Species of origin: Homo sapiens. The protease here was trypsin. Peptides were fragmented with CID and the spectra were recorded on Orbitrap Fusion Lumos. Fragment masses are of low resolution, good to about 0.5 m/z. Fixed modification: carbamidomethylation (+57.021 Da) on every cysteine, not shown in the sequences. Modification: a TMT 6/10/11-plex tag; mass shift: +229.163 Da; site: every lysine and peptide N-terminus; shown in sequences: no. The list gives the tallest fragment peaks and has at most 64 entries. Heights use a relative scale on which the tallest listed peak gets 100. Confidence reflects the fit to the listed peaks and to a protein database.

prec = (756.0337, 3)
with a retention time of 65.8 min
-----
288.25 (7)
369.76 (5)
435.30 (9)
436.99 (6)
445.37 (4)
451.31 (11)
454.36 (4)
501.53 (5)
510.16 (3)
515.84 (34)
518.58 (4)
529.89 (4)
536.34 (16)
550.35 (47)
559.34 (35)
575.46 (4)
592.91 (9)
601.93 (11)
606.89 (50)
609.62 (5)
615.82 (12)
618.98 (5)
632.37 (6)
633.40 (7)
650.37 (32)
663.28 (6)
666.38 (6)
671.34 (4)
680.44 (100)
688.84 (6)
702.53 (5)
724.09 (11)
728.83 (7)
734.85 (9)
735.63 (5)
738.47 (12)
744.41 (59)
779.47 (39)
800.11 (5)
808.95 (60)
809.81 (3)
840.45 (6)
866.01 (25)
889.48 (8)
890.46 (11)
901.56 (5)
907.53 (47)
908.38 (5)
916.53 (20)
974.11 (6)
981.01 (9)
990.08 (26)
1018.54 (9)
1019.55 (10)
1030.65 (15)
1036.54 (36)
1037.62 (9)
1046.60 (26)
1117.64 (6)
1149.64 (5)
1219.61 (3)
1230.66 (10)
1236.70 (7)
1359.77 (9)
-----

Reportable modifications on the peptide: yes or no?
Yes, this peptide carries oxidation on M14.

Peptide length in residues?
The peptide has 16 residues.

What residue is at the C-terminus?
R, that is, arginine.

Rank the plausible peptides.
LHEEYESLEQENTM[+15.9949]LR
Confidence in the match: 99%
Runners-up: nothing close

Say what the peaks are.
y2 = 288.25, y3 = 435.30, y4 = 536.34, y5 = 650.37, y6 = 779.47, y7 = 907.53, y7²⁺ = 454.36, y8 = 1036.54, y9 = 1149.64, y9²⁺ = 575.46, y10 = 1236.70, y10²⁺ = 618.98, b4 = 738.47, b4²⁺ = 369.76, b5 = 901.56, b5²⁺ = 451.31, b6 = 1030.65, b6²⁺ = 515.84, b7 = 1117.64, b7²⁺ = 559.34, b8 = 1230.66, b8²⁺ = 615.82, b9 = 1359.77, b9²⁺ = 680.44, b10²⁺ = 744.41, b11²⁺ = 808.95, b12²⁺ = 866.01, b13²⁺ = 916.53, b14²⁺ = 990.08, b15²⁺ = 1046.60, y5-H2O = 632.37, y5-NH3 = 633.40, y7-H2O = 889.48, y7-NH3 = 890.46, y8-H2O = 1018.54, y8-NH3 = 1019.55, y10-NH3 = 1219.61, b8-H2O²⁺ = 606.89, b11-H2O²⁺ = 800.11, b14-H2O²⁺ = 981.01, y7+i = 908.38, y8+i = 1037.62

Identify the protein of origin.
Basic leucine zipper transcriptional factor ATF-like 3 (BATF3, Q9NR55), residues 63 to 78.

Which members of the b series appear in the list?
b4, b5, b6, b7, b8, b9, b10, b11, b12, b13, b14 and b15.

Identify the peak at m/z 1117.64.
Identity of m/z 1117.64: b7 - the first 7 residues (LHEEYES), charge 1+.